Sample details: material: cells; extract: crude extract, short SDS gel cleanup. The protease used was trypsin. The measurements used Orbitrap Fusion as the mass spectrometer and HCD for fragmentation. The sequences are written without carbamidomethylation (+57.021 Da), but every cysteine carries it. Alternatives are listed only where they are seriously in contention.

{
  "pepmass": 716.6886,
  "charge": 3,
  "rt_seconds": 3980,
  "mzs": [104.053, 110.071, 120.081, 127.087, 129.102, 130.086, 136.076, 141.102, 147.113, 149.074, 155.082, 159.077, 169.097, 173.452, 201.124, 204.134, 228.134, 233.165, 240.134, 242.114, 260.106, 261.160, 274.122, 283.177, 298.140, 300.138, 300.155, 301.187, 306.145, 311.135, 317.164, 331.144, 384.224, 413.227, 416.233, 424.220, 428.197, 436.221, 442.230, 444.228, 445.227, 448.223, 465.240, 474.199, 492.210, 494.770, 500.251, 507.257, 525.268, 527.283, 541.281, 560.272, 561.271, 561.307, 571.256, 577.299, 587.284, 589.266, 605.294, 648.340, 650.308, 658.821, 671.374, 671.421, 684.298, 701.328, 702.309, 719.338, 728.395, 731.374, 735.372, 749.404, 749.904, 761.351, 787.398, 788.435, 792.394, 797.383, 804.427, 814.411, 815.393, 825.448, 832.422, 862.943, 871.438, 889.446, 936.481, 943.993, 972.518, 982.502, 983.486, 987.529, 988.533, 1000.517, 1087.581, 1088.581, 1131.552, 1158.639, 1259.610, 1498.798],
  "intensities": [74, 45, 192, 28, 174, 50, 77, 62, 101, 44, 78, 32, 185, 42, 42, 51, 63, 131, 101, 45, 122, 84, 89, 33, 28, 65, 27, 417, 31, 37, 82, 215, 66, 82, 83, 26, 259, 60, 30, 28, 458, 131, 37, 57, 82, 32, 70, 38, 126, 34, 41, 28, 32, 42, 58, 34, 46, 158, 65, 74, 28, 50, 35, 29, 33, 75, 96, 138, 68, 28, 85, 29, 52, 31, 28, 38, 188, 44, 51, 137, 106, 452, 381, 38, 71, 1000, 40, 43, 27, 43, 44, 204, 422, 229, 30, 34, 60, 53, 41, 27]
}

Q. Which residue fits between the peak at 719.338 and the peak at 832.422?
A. A gap of 113.084 fits leucine or isoleucine (L/I), residue mass 113.084.

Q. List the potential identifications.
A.
  TGFGEINLPAMQPGSSIM(+15.99)PGK | high, 99%

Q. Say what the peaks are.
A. 104.053 [M immonium]; 120.081 [F immonium]; 127.087 [internal-PG-CO]; 129.102 [y1-H2O]; 130.086 [y1-NH3]; 141.102 [internal-PA-CO]; 147.113 [y1]; 155.082 [internal-PG]; 159.077 [b2]; 169.097 [internal-PA]; 201.124 [internal-SI]; 204.134 [y2]; 228.134 [internal-IN]; 242.114 [internal-PGS]; 260.106 [internal-MQ]; 283.177 [y3-H2O]; 300.138 [internal-PAM]; 300.155 [internal-GEI]; 301.187 [y3]; 306.145 [b3]; 331.144 [internal-AMQ]; 384.224 [y4-CH4SO]; 413.227 [y9-CH4SO²⁺]; 428.197 [internal-PAMQ]; 436.221 [y9-H2O²⁺]; 442.230 [internal-PGSSI]; 445.227 [y9²⁺]; 448.223 [y4]; 474.199 [b5-H2O]; 492.210 [b5]; 500.251 [y10-H2O²⁺]; 561.307 [y5]; 577.299 [a6]; 587.284 [b6-H2O]; 589.266 [internal-PGSSIM(+15.99)]; 605.294 [b6]; 648.340 [y6]; 650.308 [y13-NH3²⁺]; 658.821 [y13²⁺]; 671.374 [y7-CH4SO]; 701.328 [b7-H2O]; 702.309 [b7-NH3]; 719.338 [b7]; 728.395 [y8-CH4SO]; 735.372 [y7]; 792.394 [y8]; 804.427 [a8]; 814.411 [b8-H2O]; 815.393 [b8-NH3]; 825.448 [y9-CH4SO]; 832.422 [b8]; 871.438 [y9-H2O]; 889.446 [y9]; 972.518 [a10]; 982.502 [b10-H2O]; 983.486 [b10-NH3]; 1000.517 [b10]; 1131.552 [b11]; 1259.610 [b12]